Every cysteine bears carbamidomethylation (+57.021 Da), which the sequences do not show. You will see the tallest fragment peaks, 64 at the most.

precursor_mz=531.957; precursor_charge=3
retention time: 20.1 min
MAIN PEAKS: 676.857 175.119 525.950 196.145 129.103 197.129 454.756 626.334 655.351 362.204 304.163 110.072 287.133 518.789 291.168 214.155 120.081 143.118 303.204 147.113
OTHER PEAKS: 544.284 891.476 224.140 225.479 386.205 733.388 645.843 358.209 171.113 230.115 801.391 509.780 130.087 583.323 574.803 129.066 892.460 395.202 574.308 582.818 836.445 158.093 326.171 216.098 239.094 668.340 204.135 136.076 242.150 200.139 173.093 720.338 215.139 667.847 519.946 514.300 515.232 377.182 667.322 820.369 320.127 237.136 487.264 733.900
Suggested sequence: QLTSQQPRPAGPGTR (99%)
Molecular formula: C66H112N24O22
Calculated monoisotopic mass: 1592.8383 Da
Matched intensity: 51%
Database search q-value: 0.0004
Taxon: Streptomyces peucetius
Measured neutral mass: 1592.849 Da
Ion assignments: 129.066 is int. AG, 158.093 is y1-NH3, 175.119 is y1, 197.129 is int. LT-H2O, 214.155 is a2, 215.139 is int. LT, 216.098 is int. SQ, 224.140 is b2-H2O, 242.150 is b2, 326.171 is b3-NH3, 454.756 is y9++, 487.264 is y5, 509.780 is b9-H2O++, 518.789 is b9++, 525.950 is precursor-H2O+++, 574.308 is y11-NH3++, 582.818 is b11++, 583.323 is b11++ M+1, 626.334 is y12++, 655.351 is y7, 667.847 is y13-H2O++, 668.340 is b6-H2O, 676.857 is y13++, 733.388 is y14++, 891.476 is y9-NH3

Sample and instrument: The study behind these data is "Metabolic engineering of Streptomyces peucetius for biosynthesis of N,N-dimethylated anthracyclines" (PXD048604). Species: Streptomyces peucetius subsp. caesius. Cleavage enzyme: trypsin. Instrument: Q Exactive HF, HCD.